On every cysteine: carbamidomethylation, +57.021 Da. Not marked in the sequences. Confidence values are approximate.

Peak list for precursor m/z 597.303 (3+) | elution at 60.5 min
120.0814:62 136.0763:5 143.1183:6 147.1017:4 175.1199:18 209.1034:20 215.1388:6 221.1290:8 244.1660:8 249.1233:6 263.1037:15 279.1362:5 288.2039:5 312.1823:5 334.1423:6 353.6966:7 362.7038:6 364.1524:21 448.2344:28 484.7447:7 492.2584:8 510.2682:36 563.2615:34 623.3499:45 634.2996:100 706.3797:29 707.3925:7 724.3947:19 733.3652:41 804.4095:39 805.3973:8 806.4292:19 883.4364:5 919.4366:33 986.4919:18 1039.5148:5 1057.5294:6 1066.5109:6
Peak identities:
ion	m/z
y1 +R	175.1199
y2 +I	288.2039
y3 +C	448.2344
y4 +D	563.2615
y5 +A	634.2996
y6 +V	733.3652
y7 +A	804.4095
y8 +D	919.4366
y9 +F	1066.5109
b2 +HA	209.1034
b5 +STL	510.2682
b6 +L	623.3499
b6(2+)	312.1823
b7 +T	724.3947
b7(2+)	362.7038
b9 +FD	986.4919
b10 +A	1057.5294
b5-H2O	492.2584
b7-H2O	706.3797
b7-H2O(2+)	353.6966
b9-H2O(2+)	484.7447
b10-H2O	1039.5148
int. TL	215.1388
int. TF-CO	221.1290
int. TF	249.1233
int. FD	263.1037
int. FDA	334.1423
int. TFD	364.1524
Imm-F	120.0814
Peptide call: HASTLLTFDAVADCIR [almost certain]
Modified residues: only the fixed ones; Elemental formula: C77H124N22O25S; Monoisotopic mass: 1788.8829 Da; Explained intensity: 91%; Backbone bonds with an ion: 12 of 15; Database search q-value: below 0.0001; Protein match: NifU-related protein (BruAb1_1079, Q57D62); Position in protein: 122-137; Taxon: Brucella abortus; Observed mass: 1788.887 Da; Order not fixed by the main ion series: H1-A2, S3-L5

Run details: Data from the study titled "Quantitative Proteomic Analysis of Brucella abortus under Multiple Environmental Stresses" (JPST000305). Species sampled: Brucella abortus. Experimental condition: strain: 104-M; material: cells. Proteins were cut into peptides with trypsin. Tandem mass spectra were obtained on Q Exactive.